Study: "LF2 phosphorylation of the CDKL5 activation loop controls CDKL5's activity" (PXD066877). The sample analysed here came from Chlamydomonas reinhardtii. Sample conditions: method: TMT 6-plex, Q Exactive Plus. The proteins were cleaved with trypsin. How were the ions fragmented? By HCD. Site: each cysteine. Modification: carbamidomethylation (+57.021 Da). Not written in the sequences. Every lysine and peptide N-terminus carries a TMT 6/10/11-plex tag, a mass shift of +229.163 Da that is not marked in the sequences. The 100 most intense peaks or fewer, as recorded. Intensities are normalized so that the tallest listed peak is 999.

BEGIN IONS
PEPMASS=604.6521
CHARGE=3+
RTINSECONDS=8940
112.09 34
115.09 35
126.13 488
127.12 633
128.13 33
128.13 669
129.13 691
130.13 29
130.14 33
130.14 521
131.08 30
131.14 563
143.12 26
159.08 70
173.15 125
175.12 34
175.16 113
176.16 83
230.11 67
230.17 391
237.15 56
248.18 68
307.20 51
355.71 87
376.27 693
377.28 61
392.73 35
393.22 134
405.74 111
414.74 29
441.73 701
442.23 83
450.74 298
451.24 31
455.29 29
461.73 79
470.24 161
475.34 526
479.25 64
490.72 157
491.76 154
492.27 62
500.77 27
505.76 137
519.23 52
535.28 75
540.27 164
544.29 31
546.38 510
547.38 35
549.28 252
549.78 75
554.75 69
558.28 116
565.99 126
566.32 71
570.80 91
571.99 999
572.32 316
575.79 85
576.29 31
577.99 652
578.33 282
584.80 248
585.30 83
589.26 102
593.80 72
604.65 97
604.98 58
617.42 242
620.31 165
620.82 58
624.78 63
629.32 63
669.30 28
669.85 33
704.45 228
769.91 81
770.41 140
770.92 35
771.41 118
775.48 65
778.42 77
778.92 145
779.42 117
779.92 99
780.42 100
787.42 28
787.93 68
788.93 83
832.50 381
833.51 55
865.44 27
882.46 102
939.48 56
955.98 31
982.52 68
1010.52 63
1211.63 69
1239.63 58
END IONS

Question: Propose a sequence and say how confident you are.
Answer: S(ph)RPASGDGASAAVK
How sure: 95%
Not ruled out: SRPAS(ph)GDGASAAVK - 5%

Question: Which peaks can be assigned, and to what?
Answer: 112.09 is imm. R-NH3 | 126.13 is reporter ion | 127.12 is reporter ion | 128.13 is reporter ion | 128.13 is reporter ion | 129.13 is reporter ion | 130.13 is reporter ion | 130.14 is reporter ion | 130.14 is reporter ion | 131.08 is int AS-CO | 131.14 is reporter ion | 159.08 is int AS | 230.11 is int ASA | 230.17 is cleaved tag | 355.71 is b5-H3PO4++ | 376.27 is y1 | 377.28 is y1 isotope | 441.73 is b7-H3PO4++ | 442.23 is b7-H3PO4++ isotope | 455.29 is b2-H3PO4 | 470.24 is b8-H3PO4++ | 475.34 is y2 | 490.72 is b7++ | 505.76 is b9-H3PO4++ | 519.23 is b8++ | 546.38 is y3 | 547.38 is y3 isotope | 549.28 is b10-H3PO4++ | 549.78 is b10-H3PO4++ isotope | 554.75 is b9++ | 571.99 is precursor-H3PO4+++ | 572.32 is precursor-H3PO4+++ isotope | 584.80 is b11-H3PO4++ | 585.30 is b11-H3PO4++ isotope | 589.26 is b10-H2O++ | 604.65 is precursor+++ | 604.98 is precursor+++ isotope | 617.42 is y4 | 620.31 is b12-H3PO4++ | 620.82 is b12-H3PO4++ isotope | 624.78 is b11-H2O++ | 669.30 is b12++ | 669.85 is b13-H3PO4++ | 704.45 is y5 | 775.48 is y6 | 832.50 is y7 | 833.51 is y7 isotope | 882.46 is b7-H3PO4 | 939.48 is b8-H3PO4 | 1010.52 is b9-H3PO4 | 1239.63 is b12-H3PO4

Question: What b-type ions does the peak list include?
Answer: b7, b8, b9 and b12.

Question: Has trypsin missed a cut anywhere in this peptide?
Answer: No missed cleavages.

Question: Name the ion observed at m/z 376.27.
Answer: m/z 376.27 is identified as y1, representing the last residue (K), charge 1+.

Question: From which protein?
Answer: PLAT domain-containing protein (CHLRE_03g166800v5, A0A2K3DWS6), residues 1533 to 1546.